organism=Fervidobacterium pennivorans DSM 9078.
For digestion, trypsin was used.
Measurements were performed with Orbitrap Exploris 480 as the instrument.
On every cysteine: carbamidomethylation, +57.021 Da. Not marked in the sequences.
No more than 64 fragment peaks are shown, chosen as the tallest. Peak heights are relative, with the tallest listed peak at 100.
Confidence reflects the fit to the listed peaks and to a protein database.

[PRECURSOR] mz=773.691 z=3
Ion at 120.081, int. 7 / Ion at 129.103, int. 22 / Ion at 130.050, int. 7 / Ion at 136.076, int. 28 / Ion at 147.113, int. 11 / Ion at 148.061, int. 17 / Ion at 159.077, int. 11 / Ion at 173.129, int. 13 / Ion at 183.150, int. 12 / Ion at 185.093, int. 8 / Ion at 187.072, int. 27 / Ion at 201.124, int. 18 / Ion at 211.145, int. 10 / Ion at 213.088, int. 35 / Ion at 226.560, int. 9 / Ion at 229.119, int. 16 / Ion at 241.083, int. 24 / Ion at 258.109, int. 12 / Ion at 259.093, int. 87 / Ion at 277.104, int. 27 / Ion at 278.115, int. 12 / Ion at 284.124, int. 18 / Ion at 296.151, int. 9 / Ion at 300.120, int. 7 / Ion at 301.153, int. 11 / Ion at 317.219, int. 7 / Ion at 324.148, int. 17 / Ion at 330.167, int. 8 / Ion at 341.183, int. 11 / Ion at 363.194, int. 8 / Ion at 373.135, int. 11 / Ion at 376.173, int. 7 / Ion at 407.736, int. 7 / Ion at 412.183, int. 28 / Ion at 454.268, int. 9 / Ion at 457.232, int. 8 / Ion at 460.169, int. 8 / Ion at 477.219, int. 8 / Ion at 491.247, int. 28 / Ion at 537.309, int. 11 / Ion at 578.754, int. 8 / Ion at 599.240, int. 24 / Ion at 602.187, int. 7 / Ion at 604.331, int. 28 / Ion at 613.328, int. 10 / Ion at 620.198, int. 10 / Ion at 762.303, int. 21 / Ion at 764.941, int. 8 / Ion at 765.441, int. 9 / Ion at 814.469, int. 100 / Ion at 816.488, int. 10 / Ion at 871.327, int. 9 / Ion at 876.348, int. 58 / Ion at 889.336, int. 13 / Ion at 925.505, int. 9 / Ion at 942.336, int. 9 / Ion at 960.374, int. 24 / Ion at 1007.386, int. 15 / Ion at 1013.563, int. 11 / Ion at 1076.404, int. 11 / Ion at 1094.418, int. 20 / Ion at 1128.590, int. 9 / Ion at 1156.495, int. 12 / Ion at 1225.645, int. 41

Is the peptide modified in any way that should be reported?
Modifications to report: none.

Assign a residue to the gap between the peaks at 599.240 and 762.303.
The difference is 163.063, which corresponds to tyrosine (Y), residue mass 163.063.

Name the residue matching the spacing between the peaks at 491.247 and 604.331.
The gap is 113.084, which matches leucine or isoleucine (L/I), residue mass 113.084.

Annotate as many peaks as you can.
[(814.47, "y8"), (876.35, "b7"), (1225.65, "y12"), (213.09, "internal-PD"), (136.08, "imm. Y"), (491.25, "y5"), (604.33, "y6"), (412.18, "internal-PDAQ"), (187.07, "internal-DA"), (599.24, "b5"), (129.10, "y1-H2O"), (762.30, "b6"), (1094.42, "b9"), (284.12, "internal-PDA"), (324.15, "b2"), (1007.39, "b8"), (278.12, "internal-YN"), (183.15, "internal-PI-CO"), (1076.40, "b9-H2O"), (1013.56, "y10"), (159.08, "internal-AS"), (147.11, "y1"), (211.15, "internal-PI"), (613.33, "y12²⁺"), (1128.59, "y11"), (925.51, "y9-NH3"), (296.15, "a2"), (185.09, "internal-SP"), (300.12, "b5²⁺"), (407.74, "y8²⁺")]

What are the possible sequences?
HWSGMYNMSPDAQPIIGASEK
Certainty: confident
Alternative assignments: -